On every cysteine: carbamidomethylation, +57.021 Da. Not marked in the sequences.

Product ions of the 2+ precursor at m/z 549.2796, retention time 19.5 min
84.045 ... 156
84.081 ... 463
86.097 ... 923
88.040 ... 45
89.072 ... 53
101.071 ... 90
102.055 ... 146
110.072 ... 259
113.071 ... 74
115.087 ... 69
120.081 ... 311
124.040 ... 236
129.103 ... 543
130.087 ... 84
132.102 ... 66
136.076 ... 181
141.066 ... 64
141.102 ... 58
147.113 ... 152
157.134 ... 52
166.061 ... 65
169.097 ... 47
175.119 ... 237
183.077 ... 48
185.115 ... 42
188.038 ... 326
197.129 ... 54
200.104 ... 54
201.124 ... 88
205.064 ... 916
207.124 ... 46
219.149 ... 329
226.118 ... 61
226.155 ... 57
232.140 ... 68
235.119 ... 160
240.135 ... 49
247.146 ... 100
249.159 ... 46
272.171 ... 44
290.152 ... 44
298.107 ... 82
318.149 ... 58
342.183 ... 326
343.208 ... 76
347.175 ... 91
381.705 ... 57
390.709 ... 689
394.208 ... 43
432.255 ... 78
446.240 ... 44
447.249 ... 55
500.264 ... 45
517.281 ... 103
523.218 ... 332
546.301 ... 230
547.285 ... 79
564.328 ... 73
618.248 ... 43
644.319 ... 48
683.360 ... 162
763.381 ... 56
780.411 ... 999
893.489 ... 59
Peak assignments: 175.119 y1 +R; 232.140 y2 +G; 432.255 y4 +SL; 546.301 y5 +N; 683.360 y6 +H; 342.183 y6^2; 780.411 y7 +P; 390.709 y7^2; 893.489 y8 +I; 447.249 y8^2; 205.064 b2 +GM(ox); 318.149 b3 +I; 763.381 y7-NH3; 381.705 y7-H2O^2; 141.066 b2-CH4SO; 290.152 a3; 517.281 precursor-CH4SO^2; 201.124 internal SL; 207.124 internal PH-CO; 235.119 internal PH; 86.097 immonium L/I; 110.072 immonium H
Plausible peptides:
* GM(ox)IPHNSLGR	almost certain, 99%
Formula: C45H76N16O14S
Explained intensity: 53%

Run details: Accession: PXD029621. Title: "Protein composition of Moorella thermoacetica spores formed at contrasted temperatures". The biological material was derived from Moorella thermoacetica ATCC 39073. Spores lysed by bead beating, proteins given a short SDS-PAGE migration and in-gel trypsin digestion; nanoLC C18 75-min gradient on a Q Exactive Plus, data-dependent HCD, label-free spectral counting. Conditions of this sample: strain: ATCC 39073; material: spores; treatment: sporulation at 55 °C; medium: meat liver agar; extract: total spore protein extract. The digesting enzyme was trypsin. For these measurements the instrument was Exactive Plus and fragmentation was done by HCD.